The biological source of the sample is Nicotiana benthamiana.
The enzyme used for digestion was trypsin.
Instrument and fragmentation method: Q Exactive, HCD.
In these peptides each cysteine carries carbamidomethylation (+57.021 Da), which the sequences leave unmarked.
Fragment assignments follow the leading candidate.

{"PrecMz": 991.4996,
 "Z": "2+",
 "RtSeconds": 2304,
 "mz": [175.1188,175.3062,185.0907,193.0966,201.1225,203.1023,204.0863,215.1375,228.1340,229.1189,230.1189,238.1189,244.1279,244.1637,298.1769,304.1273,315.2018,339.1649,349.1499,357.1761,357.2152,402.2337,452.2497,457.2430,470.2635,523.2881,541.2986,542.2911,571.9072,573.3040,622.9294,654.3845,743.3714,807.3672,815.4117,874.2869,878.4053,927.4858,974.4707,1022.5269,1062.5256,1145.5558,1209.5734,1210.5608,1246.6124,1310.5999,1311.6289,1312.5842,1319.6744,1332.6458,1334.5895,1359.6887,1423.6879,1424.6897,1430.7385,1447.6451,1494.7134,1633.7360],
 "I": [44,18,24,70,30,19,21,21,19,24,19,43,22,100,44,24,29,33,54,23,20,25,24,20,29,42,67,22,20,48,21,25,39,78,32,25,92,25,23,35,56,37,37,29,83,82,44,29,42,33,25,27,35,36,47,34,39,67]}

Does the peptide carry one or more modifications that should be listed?
Yes, the peptide bears oxidation on M9 and oxidation on M14.

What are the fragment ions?
244.1637 y2
315.2018 y3
402.2337 y4
573.3040 y6
807.3672 y8
878.4053 y9
1062.5256 y11
1209.5734 y12
1310.5999 y13
1423.6879 y14
1494.7134 y15
203.1023 b2
743.3714 y8-CH4SO
927.4858 y10-CH4SO
974.4707 y10-NH3
1145.5558 y12-CH4SO
1246.6124 y13-CH4SO
1359.6887 y14-CH4SO
185.0907 b2-H2O
298.1769 b3-H2O
470.2635 b5-H2O
541.2986 b6-H2O
654.3845 b7-H2O
244.1279 TAA internal
357.2152 LTAA internal
1424.6897 y14 isotope

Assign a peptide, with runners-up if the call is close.
TTLTAALTM(+15.99)ALASM(+15.99)GNSAPK
Reliability: almost certain

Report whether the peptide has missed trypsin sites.
Zero missed sites.

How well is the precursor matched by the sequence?
The m/z should be 991.5003 in theory, so the error is -0.7 ppm.